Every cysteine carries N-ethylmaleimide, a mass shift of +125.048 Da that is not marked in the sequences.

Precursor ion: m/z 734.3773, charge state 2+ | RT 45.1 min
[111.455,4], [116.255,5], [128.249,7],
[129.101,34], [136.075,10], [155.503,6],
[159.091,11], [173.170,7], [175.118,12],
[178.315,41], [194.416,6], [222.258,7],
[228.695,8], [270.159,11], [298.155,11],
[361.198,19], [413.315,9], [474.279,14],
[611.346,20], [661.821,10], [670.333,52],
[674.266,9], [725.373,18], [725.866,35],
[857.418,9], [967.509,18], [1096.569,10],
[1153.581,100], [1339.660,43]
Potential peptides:
- KWGEEQVHIWR: firm, 99%
Modified residues: none | Molecular formula: C68H98N20O17 | Monoisotopic mass: 1466.7419 Da | Share of listed intensity explained: 70% | Bond coverage: 8 of 10 | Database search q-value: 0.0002
Peak annotations:
  159.091 imm W
  175.118 y1
  298.155 b2-NH3
  361.198 y2
  474.279 y3
  611.346 y4
  661.821 y10-NH3(2+)
  670.333 y10(2+)
  725.373 precursor-H2O(2+)
  725.866 precursor-NH3(2+)
  857.418 b7
  967.509 y7
  1096.569 y8
  1153.581 y9
  1339.660 y10

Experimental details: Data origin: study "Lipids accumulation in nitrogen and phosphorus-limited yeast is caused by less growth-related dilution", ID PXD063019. The study's record names Yarrowia lipolytica and Rhodotorula toruloides. Recorded for this sample: strain: IFO0880; material: cells; method: label-free data-dependent acquisition, Orbitrap Fusion Lumos. Digest: trypsin. Fragmentation: HCD.